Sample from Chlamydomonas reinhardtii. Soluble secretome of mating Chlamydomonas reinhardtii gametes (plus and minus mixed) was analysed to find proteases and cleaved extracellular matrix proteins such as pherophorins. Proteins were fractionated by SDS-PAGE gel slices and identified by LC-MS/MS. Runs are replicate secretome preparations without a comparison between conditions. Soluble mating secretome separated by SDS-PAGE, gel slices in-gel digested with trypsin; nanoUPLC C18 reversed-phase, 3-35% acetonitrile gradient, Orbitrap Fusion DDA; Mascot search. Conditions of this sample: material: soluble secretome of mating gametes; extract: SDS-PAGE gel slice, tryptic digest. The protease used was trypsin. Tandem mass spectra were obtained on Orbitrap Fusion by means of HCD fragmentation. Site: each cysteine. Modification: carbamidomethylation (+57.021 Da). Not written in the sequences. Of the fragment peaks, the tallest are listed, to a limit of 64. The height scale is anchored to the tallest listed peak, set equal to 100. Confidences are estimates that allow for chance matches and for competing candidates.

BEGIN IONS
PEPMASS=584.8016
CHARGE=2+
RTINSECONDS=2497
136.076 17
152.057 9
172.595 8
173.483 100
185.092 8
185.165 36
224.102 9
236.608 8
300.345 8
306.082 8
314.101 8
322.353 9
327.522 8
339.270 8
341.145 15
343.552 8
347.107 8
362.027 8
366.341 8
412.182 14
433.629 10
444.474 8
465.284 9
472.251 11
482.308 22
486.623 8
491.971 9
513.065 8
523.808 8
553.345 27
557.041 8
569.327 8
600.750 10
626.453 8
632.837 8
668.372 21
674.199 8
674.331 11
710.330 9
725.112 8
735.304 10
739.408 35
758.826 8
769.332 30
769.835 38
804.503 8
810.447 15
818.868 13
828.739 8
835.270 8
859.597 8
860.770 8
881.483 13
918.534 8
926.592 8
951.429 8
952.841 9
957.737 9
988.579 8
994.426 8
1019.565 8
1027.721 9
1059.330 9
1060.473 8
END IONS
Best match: ESAAAADAPPLR (confidence 0.99)
Elemental formula: C49H81N15O18
Theoretical neutral mass: 1167.5884 Da
Error: +0.2 ppm
Protein match: AAA+ ATPase domain-containing protein (CHLRE_16g676850v5, A0A2K3CVB9)
Organism: Chlamydomonas reinhardtii
Order not fixed by the main ion series: E1-A3, P9-R12
Labelled peaks: 341.145 -> b4-H2O | 412.182 -> b5-H2O | 465.284 -> y4-NH3 | 482.308 -> y4 | 553.345 -> y5 | 668.372 -> y6 | 739.408 -> y7 | 810.447 -> y8 | 881.483 -> y9